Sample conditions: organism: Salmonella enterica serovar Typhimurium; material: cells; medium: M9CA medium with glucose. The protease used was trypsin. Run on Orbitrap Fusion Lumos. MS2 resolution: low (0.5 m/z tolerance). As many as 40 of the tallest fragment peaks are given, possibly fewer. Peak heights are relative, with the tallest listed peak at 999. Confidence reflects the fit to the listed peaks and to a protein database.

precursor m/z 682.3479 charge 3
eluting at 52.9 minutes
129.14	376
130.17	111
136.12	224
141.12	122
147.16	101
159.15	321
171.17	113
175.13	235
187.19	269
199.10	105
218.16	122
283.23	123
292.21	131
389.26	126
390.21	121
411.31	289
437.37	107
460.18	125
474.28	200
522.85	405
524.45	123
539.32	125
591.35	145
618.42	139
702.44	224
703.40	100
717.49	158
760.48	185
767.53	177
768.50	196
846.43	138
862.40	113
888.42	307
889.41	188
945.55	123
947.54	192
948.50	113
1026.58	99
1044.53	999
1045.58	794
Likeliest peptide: GEYKPGQQIPTENELSVR, 0.99
Modified residues: none
Formula: C88H141N25O31
Precursor mass error: -0.3 ppm
Explained intensity: 60%
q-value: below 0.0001
Stretches of unproven order: G1-E2, Y3-Q7, N13-E14, L15-V17
Annotation:
mz,ion
136.12,Imm-Y
159.15,a2
175.13,y1
187.19,b2
460.18,b4-H2O
474.28,y4
522.85,y9++
591.35,b11-H2O++
717.49,y6
760.48,b7
846.43,y7
888.42,b8
889.41,b8 isotope
947.54,y8
948.50,y8 isotope
1044.53,y9
1045.58,y9 isotope